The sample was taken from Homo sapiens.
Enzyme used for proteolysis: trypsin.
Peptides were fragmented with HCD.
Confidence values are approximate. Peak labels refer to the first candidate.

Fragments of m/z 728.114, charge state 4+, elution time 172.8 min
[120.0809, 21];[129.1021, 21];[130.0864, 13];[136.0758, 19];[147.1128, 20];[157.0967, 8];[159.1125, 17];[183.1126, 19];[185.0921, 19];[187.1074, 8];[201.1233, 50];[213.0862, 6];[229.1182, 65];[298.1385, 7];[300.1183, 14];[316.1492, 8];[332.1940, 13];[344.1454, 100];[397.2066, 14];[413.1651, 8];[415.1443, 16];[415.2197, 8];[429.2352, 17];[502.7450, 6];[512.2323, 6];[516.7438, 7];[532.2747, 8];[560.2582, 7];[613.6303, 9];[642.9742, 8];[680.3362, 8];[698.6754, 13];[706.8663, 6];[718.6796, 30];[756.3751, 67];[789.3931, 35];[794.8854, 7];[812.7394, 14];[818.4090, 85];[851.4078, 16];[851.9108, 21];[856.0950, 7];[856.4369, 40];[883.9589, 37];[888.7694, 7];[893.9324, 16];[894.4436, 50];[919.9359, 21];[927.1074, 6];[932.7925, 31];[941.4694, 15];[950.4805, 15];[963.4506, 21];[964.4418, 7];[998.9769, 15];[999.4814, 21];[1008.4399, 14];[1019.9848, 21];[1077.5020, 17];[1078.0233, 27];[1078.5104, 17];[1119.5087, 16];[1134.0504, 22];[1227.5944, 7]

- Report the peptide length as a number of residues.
  25 residues in total.

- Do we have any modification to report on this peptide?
  Yes, it bears carbamidomethylation on C17.

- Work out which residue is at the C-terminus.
  Lysine (K).

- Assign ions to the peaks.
  147.1128 [y1] | 332.1940 [y3] | 851.4078 [y14^2] | 919.9359 [y15^2] | 613.6303 [y15^3] | 963.4506 [y16^2] | 1019.9848 [y17^2] | 680.3362 [y17^3] | 1077.5020 [y18^2] | 718.6796 [y18^3] | 1134.0504 [y19^2] | 756.3751 [y19^3] | 789.3931 [y20^3] | 818.4090 [y21^3] | 856.0950 [y22^3] | 894.4436 [y23^3] | 932.7925 [y24^3] | 229.1182 [b2] | 344.1454 [b3] | 129.1021 [y1-H2O] | 130.0864 [y1-NH3] | 1227.5944 [y10-H2O] | 201.1233 [a2] | 316.1492 [a3] | 159.1125 [int SV-CO] | 187.1074 [int SV] | 415.2197 [int DLSV] | 429.2352 [int LDLS] | 851.9108 [y14^2+i]

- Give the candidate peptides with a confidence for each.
  LDDLSVLDLSHNQLTEC[Carbamidomethyl]PRELENAK
Certainty: confident

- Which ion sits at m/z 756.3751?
  The signal at m/z 756.3751 is annotated y19^3: the last 19 residues (LDLSHNQLTECPRELENAK), charge 3+.